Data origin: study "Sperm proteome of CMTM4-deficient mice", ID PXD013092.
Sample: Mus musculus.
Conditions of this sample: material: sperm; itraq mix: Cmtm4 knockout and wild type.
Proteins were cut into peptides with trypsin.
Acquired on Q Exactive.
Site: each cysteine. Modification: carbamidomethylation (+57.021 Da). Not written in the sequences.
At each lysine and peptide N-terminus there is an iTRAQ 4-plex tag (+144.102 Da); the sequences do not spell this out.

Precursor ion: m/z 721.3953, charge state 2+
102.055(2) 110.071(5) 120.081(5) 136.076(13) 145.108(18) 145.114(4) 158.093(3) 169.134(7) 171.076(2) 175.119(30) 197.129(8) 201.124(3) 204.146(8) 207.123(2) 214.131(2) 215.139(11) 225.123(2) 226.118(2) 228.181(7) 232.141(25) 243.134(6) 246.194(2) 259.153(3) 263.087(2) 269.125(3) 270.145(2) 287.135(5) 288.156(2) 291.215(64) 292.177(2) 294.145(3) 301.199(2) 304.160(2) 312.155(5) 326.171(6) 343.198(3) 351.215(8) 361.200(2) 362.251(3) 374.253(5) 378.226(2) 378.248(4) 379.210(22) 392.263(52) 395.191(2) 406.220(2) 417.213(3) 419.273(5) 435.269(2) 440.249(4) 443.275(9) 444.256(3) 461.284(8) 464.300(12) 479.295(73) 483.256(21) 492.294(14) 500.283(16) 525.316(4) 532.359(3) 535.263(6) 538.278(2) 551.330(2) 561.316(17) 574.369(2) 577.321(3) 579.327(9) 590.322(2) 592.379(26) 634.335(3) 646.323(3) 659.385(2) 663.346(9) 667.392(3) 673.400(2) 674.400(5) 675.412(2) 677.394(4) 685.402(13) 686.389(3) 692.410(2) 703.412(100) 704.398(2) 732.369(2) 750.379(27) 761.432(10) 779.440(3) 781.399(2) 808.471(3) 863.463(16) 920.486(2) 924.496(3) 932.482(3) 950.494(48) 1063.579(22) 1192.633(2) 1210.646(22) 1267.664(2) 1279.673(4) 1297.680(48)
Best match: SFLSISYPVER (almost certain, 99%)
Modifications: only the fixed ones; Monoisotopic mass: 1440.7735 Da; Precursor error: +1.8 ppm; Matched intensity: 43%; Residues the ladder does not order: P8-V9
Fragment matches: immonium E 102.055, immonium F 120.081, immonium Y 136.076, cleaved tag 145.108, y1-NH3 158.093, y1 175.119, a1 204.146, b1 232.141, SIS-H2O internal 270.145, y2-NH3 287.135, SIS internal 288.156, y2 304.160, PVE internal 326.171, a2 351.215, b2-H2O 361.200, b2 379.210, a3 464.300, y4-NH3 483.256, b3 492.294, y4 500.283, a4 551.330, b4-H2O 561.316, b4 579.327, y5-NH3 646.323, y5 663.346, b5-H2O 674.400, b5 692.410, y6-H2O 732.369, y6 750.379, b6-H2O 761.432, b6 779.440, y7 863.463, b7-H2O 924.496, y8-H2O 932.482, y8 950.494, y9 1063.579, y10-H2O 1192.633, y10 1210.646, b10 1267.664